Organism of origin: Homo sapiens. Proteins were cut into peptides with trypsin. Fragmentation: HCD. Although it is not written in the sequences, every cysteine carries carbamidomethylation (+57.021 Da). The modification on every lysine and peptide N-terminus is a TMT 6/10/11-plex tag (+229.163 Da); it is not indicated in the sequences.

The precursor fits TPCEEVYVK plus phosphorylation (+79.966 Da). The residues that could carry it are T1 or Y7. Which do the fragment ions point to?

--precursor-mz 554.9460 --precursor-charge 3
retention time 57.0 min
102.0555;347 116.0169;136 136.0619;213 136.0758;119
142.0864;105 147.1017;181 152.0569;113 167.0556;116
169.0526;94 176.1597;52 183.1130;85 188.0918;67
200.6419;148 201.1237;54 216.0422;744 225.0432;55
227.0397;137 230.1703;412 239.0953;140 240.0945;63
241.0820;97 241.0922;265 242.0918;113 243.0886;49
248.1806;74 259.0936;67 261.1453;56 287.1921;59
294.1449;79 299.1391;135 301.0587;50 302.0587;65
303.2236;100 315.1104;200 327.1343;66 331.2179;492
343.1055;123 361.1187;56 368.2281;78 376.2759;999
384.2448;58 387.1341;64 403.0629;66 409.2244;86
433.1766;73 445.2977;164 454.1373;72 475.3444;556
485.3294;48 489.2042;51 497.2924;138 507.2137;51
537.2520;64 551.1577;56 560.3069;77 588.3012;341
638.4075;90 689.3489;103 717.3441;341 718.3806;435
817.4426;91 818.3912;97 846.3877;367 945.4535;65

The modification lies on Y7, hence TPCEEVY[+79.9663]VK. The signal assigned to b(1) at 331.2179, y(3) at 718.3806 and b(5) at 846.3877 is compatible with Y7 and not with T1.

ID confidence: very high
Marked peaks:
* 376.2759 = y(1)
* 216.0422 = immonium Y(ph)
* 475.3444 = y(2)
* 331.2179 = b(1)
* 718.3806 = y(3)
* 230.1703 = cleaved tag
* 846.3877 = b(5)
* 102.0555 = immonium E
* 588.3012 = b(3)
* 717.3441 = b(4)
* 315.1104 = int VY[+79.9663]-28
* 343.1055 = int VY[+79.9663]
* 136.0758 = immonium Y
* 689.3489 = a(4)
* 303.2236 = a(1)
* 241.0820 = int EE-18
* 818.3912 = a(5)
* 817.4426 = y(4)
* 409.2244 = y(4)^2
* 560.3069 = a(3)
* 259.0936 = int EE
* 945.4535 = b(6)
* 387.1341 = int PCE